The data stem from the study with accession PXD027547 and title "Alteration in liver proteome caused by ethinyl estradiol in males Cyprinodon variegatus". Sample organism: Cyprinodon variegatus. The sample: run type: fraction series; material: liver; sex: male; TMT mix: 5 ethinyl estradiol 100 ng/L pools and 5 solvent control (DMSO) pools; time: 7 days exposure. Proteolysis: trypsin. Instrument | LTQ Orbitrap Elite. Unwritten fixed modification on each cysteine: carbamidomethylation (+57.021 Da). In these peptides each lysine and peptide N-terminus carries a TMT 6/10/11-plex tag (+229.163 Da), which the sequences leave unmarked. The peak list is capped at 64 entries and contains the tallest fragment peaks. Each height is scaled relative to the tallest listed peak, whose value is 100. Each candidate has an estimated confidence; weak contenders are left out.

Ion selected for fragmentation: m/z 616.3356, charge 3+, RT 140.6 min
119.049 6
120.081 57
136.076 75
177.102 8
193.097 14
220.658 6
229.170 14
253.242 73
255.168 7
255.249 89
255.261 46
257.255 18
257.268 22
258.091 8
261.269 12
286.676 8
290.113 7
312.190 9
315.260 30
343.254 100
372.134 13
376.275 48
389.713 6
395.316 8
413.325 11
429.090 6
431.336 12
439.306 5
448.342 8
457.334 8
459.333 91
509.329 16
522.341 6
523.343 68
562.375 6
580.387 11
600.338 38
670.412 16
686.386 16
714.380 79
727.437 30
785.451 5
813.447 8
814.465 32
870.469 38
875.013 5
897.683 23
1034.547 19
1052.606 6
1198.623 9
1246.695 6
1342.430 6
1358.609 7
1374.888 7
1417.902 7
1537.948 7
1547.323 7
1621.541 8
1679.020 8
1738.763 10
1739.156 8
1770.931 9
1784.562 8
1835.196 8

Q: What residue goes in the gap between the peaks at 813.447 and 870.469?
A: The step is 57.022; glycine (G) has residue mass 57.021 and matches it.

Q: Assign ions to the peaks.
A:
343.254,b1
714.380,b4
136.076,immonium Y
523.343,y2
120.081,immonium F
376.275,y1
870.469,b6
600.338,b3
814.465,y5
727.437,y4
315.260,a1
1034.547,y7
670.412,y3
686.386,a4
372.134,internal PCN
813.447,b5
258.091,internal PC
785.451,a5

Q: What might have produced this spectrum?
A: IPCNVGYSGFFK, probability 0.99